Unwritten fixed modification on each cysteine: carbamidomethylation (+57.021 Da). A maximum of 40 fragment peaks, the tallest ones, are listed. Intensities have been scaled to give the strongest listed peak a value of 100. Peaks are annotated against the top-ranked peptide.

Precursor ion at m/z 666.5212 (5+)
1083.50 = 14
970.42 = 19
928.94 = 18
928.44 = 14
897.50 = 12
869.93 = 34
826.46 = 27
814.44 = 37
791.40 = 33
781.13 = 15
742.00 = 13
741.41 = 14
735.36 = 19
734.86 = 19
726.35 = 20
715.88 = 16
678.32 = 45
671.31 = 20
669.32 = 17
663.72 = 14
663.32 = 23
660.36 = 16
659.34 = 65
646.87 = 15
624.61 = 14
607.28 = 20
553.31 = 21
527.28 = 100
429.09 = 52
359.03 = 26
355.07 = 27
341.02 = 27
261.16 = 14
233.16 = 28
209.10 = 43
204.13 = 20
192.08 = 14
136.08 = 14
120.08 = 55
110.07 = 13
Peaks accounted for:
527.28: y5
120.08: imm F
678.32: y13(2+)
209.10: b2
791.40: y15(2+)
233.16: int(IF-CO)
826.46: y8
553.31: y11(2+)
204.13: y2
726.35: y14-NH3(2+)
607.28: b11(2+)
735.36: y14(2+) isotope
734.86: y14(2+)
928.94: y17(2+) isotope
261.16: int(IF)
928.44: y17(2+)
742.00: b19(3+)
110.07: imm H
897.50: y9
Assignment: AHESVNKDFGQIFNCLLPDAHASLVPPEGK with a calcium ion in place of two protons (+37.947 Da) (unlocalised)
Posterior probability: 40%

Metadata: The specimen is from Caenorhabditis elegans. Conditions of this sample: treatment: BS3 cross-linking; dose: 0.5 mM BS3; extract: in-gel trypsin digest of cross-linked bands. Enzyme: trypsin. For these measurements the instrument was Orbitrap Ascend.